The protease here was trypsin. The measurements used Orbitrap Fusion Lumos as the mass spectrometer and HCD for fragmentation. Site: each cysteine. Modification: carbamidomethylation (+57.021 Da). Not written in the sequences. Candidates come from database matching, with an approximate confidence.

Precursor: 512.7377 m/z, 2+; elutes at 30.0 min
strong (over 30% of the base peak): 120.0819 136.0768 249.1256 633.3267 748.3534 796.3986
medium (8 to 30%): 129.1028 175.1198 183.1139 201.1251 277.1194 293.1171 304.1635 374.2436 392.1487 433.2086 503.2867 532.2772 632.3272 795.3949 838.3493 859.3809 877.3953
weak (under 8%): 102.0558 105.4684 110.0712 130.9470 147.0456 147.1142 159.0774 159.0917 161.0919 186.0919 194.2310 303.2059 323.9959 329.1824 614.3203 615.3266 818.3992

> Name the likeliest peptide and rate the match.
FEDTVEER (confidence 0.99)

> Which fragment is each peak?
ion	m/z
imm E	102.0558
imm F	120.0819
y(1)	175.1198
internal-TV-H2O	183.1139
internal-TV	201.1251
a(2)	249.1256
b(2)	277.1194
y(2)	304.1635
b(3)	392.1487
y(3)	433.2086
y(4)	532.2772
y(5)	633.3267
y(6)	748.3534
y(7)-H2O	859.3809
y(7)	877.3953

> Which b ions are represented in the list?
b2 and b3.

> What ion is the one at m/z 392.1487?
Ion b(3) is the peak at m/z 392.1487: the first 3 residues (FED), charge 1+.

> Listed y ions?
y1, y2, y3, y4, y5, y6 and y7.